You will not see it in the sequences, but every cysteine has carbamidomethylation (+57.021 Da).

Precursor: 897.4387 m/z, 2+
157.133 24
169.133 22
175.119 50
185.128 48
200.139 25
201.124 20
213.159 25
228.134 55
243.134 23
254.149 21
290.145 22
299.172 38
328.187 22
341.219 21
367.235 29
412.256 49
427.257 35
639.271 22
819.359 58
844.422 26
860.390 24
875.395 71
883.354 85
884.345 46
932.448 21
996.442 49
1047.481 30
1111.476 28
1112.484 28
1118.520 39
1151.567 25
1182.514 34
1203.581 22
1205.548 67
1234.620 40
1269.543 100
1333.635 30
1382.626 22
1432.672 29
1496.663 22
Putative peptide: IAINLSADLPM(ox)SFDDR
Assignment confidence: confident, 99%
Could also be: nothing close
PTMs: oxidation on M11 | Molecular formula: C77H124N20O27S | Calculated monoisotopic mass: 1792.8666 Da | Precursor error: -2.1 ppm | Bonds covered: 11 of 15 | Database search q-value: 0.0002 | Observed mass: 1792.863 Da | Residues whose order the peaks leave open: I1-A2, P10-M11, S12-D14
Fragment ions: 175.12: y1, 290.15: y2, 639.27: y5, 883.35: y7, 996.44: y8, 1111.48: y9, 1182.51: y10, 1269.54: y11, 1382.63: y12, 1496.66: y13, 185.13: b2, 412.26: b4, 819.36: y7-CH4SO, 932.45: y8-CH4SO, 1205.55: y11-CH4SO, 1432.67: y13-CH4SO, 157.13: a2, 299.17: int AIN, 341.22: int INL, 1112.48: y9 isotope

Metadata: Species of origin: Nicotiana benthamiana. Conditions of this sample: material: leaf; treatment: biotin labelling; time: 2 h; extract: streptavidin enrichment of biotinylated proteins. The digesting enzyme was trypsin. Instrument: Q Exactive, HCD.